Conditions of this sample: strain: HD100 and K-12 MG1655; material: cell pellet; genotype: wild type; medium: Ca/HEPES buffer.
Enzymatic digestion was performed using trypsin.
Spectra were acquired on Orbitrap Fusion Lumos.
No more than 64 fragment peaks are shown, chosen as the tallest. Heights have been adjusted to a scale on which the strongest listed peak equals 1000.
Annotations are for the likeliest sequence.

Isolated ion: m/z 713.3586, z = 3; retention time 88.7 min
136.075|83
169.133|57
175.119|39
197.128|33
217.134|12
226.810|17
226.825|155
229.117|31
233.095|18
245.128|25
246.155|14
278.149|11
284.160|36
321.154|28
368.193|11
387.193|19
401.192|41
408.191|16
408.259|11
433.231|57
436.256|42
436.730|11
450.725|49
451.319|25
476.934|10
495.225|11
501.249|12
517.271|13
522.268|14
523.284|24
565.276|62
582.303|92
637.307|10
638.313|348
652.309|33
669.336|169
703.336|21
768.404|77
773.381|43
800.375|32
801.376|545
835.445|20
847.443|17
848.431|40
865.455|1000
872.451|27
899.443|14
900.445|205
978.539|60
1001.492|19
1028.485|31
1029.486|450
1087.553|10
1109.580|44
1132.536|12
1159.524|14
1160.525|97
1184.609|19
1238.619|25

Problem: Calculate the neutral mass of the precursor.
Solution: First m/z − 1.00728, then × 3: 2137.054 Da.

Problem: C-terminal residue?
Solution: Arginine, written R.

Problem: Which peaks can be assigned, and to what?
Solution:
- 865.455: y7
- 801.376: b4
- 1029.486: b6
- 638.313: b3
- 900.445: b5
- 669.336: y5
- 1160.525: b7
- 582.303: y4
- 136.075: immonium Y
- 768.404: y6
- 565.276: y4-NH3
- 978.539: y8
- 433.231: y7(2+)
- 169.133: int PV-CO
- 1109.580: y9
- 773.381: a4
- 436.256: b1
- 848.431: y7-NH3
- 175.119: y1
- 284.160: int PVS
- 197.128: int PV
- 652.309: y5-NH3
- 229.117: int VE
- 321.154: y2-NH3
- 872.451: a5
- 245.128: int PF
- 1238.619: y10
- 523.284: b2
- 1001.492: a6
- 847.443: y7-H2O
- 408.191: int PFY
- 217.134: int PF-CO
- 1132.536: a7
- 408.259: a1
- 495.225: int SPFY

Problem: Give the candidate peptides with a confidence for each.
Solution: [TMTpro]-MSDYVEMIPVSPFYR, very strong, 99%

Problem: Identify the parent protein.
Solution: Phytoene dehydrogenase (Bd1724, Q6MMB2), residues 77 to 91.